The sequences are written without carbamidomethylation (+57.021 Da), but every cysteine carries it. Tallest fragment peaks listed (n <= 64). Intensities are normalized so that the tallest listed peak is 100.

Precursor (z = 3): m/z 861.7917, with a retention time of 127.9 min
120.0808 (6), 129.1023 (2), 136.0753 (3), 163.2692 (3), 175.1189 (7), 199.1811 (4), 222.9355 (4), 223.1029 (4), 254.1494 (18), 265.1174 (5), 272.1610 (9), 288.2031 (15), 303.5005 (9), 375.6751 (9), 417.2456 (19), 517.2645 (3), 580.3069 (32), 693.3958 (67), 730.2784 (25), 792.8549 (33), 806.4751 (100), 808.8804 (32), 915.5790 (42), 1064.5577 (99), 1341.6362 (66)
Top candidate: ATVLIETLLAAFEM[+15.9949]EEILYELR
How sure: 0.90
Calculated monoisotopic mass: 2582.3553 Da
Precursor mass error: -0.8 ppm
Matched intensity: 61%
Protein match: Malate synthase (MS1, Q6X898)
Species: Chlamydomonas reinhardtii
Measured neutral mass: 2582.353 Da
Stretches of unproven order: A1-V3, L4-M14
Peaks accounted for: 120.08 (immonium F), 136.08 (immonium Y), 175.12 (y1), 254.15 (b3-18), 272.16 (b3), 288.20 (y2), 417.25 (y3), 580.31 (y4), 693.40 (y5), 806.48 (y6), 1064.56 (y8)

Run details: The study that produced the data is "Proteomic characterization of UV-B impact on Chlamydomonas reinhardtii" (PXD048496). Sample: Chlamydomonas reinhardtii. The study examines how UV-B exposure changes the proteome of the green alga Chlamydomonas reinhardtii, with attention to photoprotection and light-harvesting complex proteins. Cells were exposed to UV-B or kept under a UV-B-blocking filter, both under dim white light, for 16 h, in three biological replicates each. Experimental condition: material: cells, membrane-enriched pellet; treatment: UV-B; time: 16 h; medium: High Salt Medium. Protein digestion was performed with trypsin. Spectra from Q Exactive HF.